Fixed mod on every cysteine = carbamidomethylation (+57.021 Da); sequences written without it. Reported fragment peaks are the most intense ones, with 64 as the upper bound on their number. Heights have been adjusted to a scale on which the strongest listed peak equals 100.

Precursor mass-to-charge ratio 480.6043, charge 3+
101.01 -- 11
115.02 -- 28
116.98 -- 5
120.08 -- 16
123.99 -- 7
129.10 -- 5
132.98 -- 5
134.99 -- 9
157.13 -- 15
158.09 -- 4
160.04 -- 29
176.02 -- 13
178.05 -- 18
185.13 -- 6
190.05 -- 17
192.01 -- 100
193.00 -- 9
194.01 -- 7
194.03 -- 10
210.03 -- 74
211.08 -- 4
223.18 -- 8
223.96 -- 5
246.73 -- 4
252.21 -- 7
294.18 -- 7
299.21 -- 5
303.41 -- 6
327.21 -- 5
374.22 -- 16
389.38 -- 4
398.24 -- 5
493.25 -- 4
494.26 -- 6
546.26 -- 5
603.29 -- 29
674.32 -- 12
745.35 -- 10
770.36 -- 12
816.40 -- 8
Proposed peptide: ALLGGVLAAAGGDAGAR
Confidence: very likely, 90%
Molecular formula: C61H106N20O20 | Mass error: +1.3 ppm | Backbone bonds with an ion: 7 of 16 | Neutral mass: 1438.791 Da | Stretches of unproven order: A1-L2, L3-L7, G12-D13, A14-R17
Fragment annotation: y4 (374.22), y6 (546.26), y7 (603.29), y8 (674.32), y9 (745.35), y10 (816.40), b2 (185.13), y1-NH3 (158.09), a2 (157.13)

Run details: Protein digestion was performed with trypsin. Instrument and fragmentation method: Q Exactive, HCD.